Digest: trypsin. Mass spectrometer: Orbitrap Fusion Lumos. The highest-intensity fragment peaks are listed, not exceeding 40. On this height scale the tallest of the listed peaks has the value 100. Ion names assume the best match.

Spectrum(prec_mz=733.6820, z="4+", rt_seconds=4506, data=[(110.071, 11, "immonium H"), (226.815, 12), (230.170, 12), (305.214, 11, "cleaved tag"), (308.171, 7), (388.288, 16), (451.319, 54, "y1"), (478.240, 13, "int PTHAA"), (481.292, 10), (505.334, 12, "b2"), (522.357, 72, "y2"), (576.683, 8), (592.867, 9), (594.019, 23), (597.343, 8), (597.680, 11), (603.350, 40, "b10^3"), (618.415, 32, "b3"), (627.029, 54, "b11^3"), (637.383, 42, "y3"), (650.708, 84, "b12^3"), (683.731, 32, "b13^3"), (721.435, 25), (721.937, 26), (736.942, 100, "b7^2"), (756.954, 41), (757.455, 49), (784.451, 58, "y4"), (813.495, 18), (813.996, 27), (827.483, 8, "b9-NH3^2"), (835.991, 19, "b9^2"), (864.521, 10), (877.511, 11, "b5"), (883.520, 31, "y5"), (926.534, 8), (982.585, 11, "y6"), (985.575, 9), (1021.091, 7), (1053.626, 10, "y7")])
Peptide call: (+304.21)-SLIMQYK(+304.21)PTHAAVVFDAK(+304.21), 99%
PTMs: a TMTpro tag on the N-terminus, a TMTpro tag on K7 and a TMTpro tag on K18 | Molecular formula: C117[13C]21H222N26[15N]6O34S | Calculated mass: 2930.6874 Da | Mass error: +3.9 ppm | Backbone bonds with an ion: 13 of 17 | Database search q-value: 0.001 | Observed mass: 2930.699 Da